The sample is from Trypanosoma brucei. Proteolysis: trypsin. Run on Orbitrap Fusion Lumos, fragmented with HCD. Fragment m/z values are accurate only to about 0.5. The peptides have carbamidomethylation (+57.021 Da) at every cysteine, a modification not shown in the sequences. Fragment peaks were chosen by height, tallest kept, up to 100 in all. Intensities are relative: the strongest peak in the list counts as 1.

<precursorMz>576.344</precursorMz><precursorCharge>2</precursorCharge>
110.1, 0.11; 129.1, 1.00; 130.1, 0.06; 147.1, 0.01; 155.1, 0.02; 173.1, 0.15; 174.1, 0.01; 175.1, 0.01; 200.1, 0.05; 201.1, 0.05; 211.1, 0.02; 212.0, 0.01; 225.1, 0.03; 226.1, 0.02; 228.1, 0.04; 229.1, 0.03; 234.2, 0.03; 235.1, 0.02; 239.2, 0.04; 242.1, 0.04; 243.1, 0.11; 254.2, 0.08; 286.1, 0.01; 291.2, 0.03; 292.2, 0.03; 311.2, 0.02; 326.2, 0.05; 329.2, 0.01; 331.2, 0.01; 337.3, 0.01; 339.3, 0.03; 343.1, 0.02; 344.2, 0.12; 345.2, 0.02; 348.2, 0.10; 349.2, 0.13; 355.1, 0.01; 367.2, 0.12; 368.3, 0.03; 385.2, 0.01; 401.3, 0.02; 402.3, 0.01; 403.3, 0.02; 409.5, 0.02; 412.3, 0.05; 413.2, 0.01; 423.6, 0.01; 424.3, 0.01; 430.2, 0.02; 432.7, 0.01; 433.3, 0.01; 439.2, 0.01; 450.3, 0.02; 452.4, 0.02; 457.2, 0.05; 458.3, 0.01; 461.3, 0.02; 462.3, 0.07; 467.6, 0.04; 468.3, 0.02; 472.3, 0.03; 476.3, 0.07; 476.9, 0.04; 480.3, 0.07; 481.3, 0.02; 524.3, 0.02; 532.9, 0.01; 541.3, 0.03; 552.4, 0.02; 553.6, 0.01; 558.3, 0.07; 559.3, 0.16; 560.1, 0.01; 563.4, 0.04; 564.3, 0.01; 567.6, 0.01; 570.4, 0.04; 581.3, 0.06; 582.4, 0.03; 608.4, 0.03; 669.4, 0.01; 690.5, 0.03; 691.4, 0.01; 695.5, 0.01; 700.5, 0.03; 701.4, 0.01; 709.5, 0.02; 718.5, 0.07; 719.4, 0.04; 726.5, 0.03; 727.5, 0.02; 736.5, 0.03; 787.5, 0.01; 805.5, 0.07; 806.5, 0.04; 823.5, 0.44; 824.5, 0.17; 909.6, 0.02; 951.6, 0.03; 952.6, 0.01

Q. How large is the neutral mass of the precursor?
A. That works out to 1150.673 Da: (m/z − 1.00728) × 2.

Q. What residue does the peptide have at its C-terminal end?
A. S, that is, serine.

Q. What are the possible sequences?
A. SLKPGVLITHS 99%

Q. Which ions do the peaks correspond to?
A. 243.1 y2 | 344.2 y3 | 457.2 y4 | 570.4 y5 | 823.5 y8 | 412.3 y8++ | 951.6 y9 | 476.3 y9++ | 201.1 b2 | 348.2 b7++ | 225.1 y2-H2O | 326.2 y3-H2O | 805.5 y8-H2O | 173.1 a2 | 110.1 imm. H | 458.3 y4 M+1 | 806.5 y8-H2O M+1 | 824.5 y8 M+1 | 952.6 y9 M+1

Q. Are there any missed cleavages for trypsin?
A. Count: 0.

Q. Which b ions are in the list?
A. b2 and b7.